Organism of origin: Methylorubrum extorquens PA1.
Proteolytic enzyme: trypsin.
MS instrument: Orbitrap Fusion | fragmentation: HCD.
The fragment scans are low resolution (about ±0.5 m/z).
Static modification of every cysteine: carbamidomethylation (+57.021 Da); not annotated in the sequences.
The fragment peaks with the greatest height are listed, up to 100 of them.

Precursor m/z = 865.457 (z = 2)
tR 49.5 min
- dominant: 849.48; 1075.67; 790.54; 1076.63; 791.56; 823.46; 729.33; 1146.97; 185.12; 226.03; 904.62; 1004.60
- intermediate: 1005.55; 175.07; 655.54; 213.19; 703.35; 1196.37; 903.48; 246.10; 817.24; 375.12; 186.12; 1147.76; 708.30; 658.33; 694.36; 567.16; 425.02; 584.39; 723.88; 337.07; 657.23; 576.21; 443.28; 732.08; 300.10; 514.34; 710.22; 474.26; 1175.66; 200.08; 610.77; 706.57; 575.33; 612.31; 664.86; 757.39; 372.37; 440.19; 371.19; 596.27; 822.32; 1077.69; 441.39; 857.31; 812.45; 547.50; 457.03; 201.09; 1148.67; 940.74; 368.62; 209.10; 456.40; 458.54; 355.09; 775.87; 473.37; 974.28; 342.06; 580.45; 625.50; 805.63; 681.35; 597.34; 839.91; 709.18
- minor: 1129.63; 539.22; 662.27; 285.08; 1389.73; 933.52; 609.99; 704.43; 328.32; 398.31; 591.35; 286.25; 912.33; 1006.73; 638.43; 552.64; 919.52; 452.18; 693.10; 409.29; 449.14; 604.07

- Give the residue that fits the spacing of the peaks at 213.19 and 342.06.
  Measured gap 128.87 versus residue mass 129.04: a match to glutamate (E).

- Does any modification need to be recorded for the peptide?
  No, none.

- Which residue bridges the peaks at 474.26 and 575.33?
  For a gap of 101.07, the match is threonine (T), with residue mass 101.05.

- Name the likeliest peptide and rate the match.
  LVENQAATLSQTVEAR
Reliability: almost certain, 99%
Could also be: -

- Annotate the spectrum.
  1075.67: y10, 790.54: y7, 1076.63: y10 isotope, 1146.97: y11, 185.12: a2, 1004.60: y9, 175.07: y1, 655.54: b6, 213.19: b2, 703.35: y6, 903.48: y8, 246.10: y2, 375.12: y3, 708.30: b7-H2O, 567.16: b5-NH3, 584.39: b5, 474.26: y4, 575.33: y5, 456.40: b4, 342.06: b3, 709.18: b7-H2O isotope, 1129.63: y11-NH3, 704.43: y6 isotope, 638.43: b6-NH3

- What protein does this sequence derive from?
  Apolipoprotein A1/A4/E (TK0001_0848, A0A2N9AJV8), residues 1859 to 1874; it is shared, with other genes numbering 1.